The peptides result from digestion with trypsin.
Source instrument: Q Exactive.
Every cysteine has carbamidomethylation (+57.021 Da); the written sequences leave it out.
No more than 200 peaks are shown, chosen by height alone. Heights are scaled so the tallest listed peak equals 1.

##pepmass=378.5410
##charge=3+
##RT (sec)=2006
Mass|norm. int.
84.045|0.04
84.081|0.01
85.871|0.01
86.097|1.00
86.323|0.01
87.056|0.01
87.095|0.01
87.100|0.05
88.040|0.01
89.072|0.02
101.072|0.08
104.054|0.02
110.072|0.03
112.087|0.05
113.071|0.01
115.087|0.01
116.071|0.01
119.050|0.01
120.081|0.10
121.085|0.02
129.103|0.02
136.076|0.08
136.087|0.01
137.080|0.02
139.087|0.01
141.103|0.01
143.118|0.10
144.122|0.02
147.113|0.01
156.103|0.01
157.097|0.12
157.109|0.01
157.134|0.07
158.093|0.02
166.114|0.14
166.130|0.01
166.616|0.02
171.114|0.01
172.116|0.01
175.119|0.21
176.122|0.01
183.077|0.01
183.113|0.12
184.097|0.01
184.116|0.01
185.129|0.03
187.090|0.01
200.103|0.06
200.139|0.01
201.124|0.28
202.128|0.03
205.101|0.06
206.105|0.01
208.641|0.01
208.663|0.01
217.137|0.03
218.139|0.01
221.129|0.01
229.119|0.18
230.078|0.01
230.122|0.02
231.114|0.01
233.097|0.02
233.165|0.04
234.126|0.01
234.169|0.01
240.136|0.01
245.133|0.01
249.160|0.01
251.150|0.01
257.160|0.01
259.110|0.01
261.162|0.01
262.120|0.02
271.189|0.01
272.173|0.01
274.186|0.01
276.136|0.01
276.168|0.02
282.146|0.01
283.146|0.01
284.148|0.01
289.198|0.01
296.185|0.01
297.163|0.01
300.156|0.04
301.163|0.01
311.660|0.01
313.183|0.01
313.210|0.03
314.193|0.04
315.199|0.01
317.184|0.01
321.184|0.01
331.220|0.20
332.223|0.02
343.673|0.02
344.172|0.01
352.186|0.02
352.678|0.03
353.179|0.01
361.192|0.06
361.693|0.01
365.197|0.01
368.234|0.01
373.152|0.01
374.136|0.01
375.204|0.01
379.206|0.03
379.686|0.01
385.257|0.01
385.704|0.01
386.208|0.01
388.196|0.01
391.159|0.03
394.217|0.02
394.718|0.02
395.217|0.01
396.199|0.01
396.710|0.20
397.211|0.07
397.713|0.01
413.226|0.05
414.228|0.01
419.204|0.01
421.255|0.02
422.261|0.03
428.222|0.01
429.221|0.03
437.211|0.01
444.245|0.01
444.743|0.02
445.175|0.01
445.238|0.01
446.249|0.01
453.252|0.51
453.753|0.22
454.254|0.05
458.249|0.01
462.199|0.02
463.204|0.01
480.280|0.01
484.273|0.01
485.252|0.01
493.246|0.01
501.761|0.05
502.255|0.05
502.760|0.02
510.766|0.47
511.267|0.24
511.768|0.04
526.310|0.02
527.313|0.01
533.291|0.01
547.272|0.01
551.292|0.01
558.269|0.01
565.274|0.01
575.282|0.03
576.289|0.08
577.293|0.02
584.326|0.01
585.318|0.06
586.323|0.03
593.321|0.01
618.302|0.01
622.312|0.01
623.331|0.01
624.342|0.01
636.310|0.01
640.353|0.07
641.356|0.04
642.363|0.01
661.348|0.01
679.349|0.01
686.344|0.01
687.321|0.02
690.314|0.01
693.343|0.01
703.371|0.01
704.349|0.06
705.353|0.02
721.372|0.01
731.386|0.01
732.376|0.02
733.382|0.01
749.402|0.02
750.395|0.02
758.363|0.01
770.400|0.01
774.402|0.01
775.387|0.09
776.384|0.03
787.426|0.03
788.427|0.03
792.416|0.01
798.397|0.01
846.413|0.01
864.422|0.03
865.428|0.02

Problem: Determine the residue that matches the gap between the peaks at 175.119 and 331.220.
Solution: They sit 156.101 apart, and that matches arginine (R) (residue mass 156.101).

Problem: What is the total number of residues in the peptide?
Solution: 9 amino acid residues.

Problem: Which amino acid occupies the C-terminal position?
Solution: It is arginine (R).

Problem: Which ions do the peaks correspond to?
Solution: y(1) at 175.119 | y(2) at 331.220 | y(2) 2+ at 166.114 | y(3) at 446.249 | y(4) at 593.321 | y(4) 2+ at 297.163 | y(5) at 721.372 | y(5) 2+ at 361.192 | y(6) at 792.416 | y(6) 2+ at 396.710 | y(7) 2+ at 453.252 | y(8) 2+ at 510.766 | b(2) at 229.119 | y(1)-H2O at 157.109 | y(1)-NH3 at 158.093 | y(2)-H2O at 313.210 | y(2)-NH3 at 314.193 | y(3)-NH3 at 429.221 | y(4)-NH3 at 576.289 | y(5)-H2O at 703.371 | y(5)-NH3 at 704.349 | y(5)-H2O 2+ at 352.186 | y(5)-NH3 2+ at 352.678 | y(6)-H2O at 774.402 | y(6)-NH3 at 775.387 | y(6)-NH3 2+ at 388.196 | y(7)-H2O 2+ at 444.245 | y(7)-NH3 2+ at 444.743 | y(8)-H2O 2+ at 501.761 | y(8)-NH3 2+ at 502.255 | a(2) at 201.124 | internal LA-CO at 157.134 | internal LA at 185.129 | internal AQ at 200.103 | internal QF at 276.136 | internal DLA at 300.156 | internal QFD at 391.159 | internal FDR at 419.204 | internal AQFD at 462.199 | imm(Q-NH3) at 84.045 | imm(L/I) at 86.097 | imm(D) at 88.040 | imm(Q) at 101.072 | imm(R-NH3) at 112.087 | imm(F) at 120.081 | imm(F) M+1 at 121.085 | y(2) 2+ M+1 at 166.616 | y(1) M+1 at 176.122 | a(2) M+1 at 202.128 | b(2) M+1 at 230.122 | y(2)-NH3 M+1 at 315.199 | y(2) M+1 at 332.223 | y(5)-NH3 2+ M+1 at 353.179 | y(5) 2+ M+1 at 361.693 | y(6) 2+ M+1 at 397.211 | y(6) 2+ M+2 at 397.713 | y(7) 2+ M+1 at 453.753 | y(7) 2+ M+2 at 454.254 | internal AQFD M+1 at 463.204 | y(8)-NH3 2+ M+1 at 502.760 | y(8) 2+ M+1 at 511.267 | y(8) 2+ M+2 at 511.768 | y(4)-NH3 M+1 at 577.293 | y(5)-NH3 M+1 at 705.353 | y(6)-NH3 M+1 at 776.384

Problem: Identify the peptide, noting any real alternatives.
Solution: LDLAQFDRR
P(correct): 99%
Further peaks fit a co-eluting peptide: TMLFNIHTR [z=3] - b(2) at 233.097 | y(2) at 276.168 | y(3) at 413.226 | b(4) at 493.246 | y(4) at 526.310 | y(5) at 640.353 | y(6) at 787.426